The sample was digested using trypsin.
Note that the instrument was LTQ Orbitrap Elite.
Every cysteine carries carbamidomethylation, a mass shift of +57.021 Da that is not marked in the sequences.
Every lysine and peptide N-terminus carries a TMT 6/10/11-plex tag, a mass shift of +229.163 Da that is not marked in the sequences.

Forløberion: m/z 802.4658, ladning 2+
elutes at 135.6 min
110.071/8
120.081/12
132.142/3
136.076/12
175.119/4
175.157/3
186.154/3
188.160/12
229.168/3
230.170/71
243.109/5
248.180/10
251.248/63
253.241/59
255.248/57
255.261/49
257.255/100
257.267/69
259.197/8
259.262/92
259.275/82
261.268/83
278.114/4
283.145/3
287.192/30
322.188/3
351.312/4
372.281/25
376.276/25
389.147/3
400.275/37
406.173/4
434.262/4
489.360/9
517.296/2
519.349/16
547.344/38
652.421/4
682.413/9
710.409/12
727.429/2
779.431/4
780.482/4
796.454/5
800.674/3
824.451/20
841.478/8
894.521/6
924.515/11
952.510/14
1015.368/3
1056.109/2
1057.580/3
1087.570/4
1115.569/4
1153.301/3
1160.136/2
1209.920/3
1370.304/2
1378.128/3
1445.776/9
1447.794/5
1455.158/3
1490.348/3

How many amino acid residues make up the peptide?
It contains 9 residues.

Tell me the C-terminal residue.
Lysine [K].

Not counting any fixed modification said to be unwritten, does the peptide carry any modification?
No reportable modification.

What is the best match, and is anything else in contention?
GLFYNQYLK 99%

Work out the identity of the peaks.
[(120.081, "F immonium"), (136.076, "Y immonium"), (230.170, "intact tag"), (259.197, "a1"), (287.192, "b1"), (372.281, "a2"), (376.276, "y1"), (400.275, "b2"), (406.173, "YNQ internal"), (489.360, "y2"), (519.349, "a3"), (547.344, "b3"), (652.421, "y3"), (682.413, "a4"), (710.409, "b4"), (780.482, "y4"), (796.454, "a5"), (824.451, "b5"), (894.521, "y5"), (924.515, "a6"), (952.510, "b6"), (1057.580, "y6"), (1087.570, "a7"), (1115.569, "b7")]